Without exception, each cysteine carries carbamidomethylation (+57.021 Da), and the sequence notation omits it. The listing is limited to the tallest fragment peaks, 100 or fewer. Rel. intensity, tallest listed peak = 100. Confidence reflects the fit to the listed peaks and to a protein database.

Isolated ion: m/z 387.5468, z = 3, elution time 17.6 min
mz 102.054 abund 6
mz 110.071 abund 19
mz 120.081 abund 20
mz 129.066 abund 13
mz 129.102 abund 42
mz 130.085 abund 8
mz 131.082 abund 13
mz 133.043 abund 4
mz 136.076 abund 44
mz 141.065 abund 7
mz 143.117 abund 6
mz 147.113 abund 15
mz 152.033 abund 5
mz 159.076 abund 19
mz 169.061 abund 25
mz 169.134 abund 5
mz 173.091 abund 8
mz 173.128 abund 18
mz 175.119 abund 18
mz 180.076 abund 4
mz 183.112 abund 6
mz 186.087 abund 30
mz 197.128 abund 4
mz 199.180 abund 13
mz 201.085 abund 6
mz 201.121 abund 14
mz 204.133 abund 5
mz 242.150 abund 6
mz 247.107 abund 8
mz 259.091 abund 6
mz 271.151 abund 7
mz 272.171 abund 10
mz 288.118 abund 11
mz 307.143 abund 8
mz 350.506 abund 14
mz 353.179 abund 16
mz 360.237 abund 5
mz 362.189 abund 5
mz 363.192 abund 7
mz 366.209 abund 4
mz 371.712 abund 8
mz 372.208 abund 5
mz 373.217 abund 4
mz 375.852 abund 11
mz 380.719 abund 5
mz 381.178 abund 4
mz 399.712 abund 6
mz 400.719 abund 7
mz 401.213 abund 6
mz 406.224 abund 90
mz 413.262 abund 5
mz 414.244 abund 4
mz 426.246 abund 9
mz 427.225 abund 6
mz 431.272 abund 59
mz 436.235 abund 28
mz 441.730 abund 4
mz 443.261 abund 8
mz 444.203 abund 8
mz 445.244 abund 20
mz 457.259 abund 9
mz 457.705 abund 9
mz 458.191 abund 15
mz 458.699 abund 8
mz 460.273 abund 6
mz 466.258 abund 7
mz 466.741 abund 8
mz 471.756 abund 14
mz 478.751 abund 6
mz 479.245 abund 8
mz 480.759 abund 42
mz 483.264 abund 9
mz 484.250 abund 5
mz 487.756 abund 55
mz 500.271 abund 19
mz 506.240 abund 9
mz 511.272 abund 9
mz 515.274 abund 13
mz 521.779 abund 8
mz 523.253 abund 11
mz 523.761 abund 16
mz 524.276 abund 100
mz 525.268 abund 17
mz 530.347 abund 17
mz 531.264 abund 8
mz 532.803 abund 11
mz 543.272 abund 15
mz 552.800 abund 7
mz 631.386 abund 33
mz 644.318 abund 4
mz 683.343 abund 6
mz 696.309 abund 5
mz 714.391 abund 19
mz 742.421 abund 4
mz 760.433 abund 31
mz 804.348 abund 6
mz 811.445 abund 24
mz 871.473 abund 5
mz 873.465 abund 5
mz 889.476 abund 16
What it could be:
1. ISAEETVARGK | high, 99%
Theoretical neutral mass: 1159.6197 Da; Mass error: -1.0 ppm; Bond coverage: 10 of 10; Precursor neutral mass: 1159.619 Da
Identified fragments:
mz,ion
102.05,imm E
129.10,y1-H2O
130.09,y1-NH3
147.11,y1
173.13,a2
183.11,b2-H2O
201.12,b2
204.13,y2
288.12,int(SAE)
360.24,y3
371.71,y7-H2O^2
372.21,y7-NH3^2
380.72,y7^2
413.26,y4-H2O
414.24,y4-NH3
431.27,y4
436.24,y8-H2O^2
445.24,y8^2
471.76,y9-H2O^2
479.25,b9^2
480.76,y9^2
515.27,y10-H2O^2
524.28,y10^2
530.35,y5
631.39,y6
742.42,y7-H2O
760.43,y7
871.47,y8-H2O
889.48,y8

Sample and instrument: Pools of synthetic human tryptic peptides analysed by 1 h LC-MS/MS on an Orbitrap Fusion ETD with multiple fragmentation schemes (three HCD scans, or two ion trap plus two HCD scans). Recorded for this sample: run type: standard. Fragmentation = HCD. Sample: chemically synthesised peptides.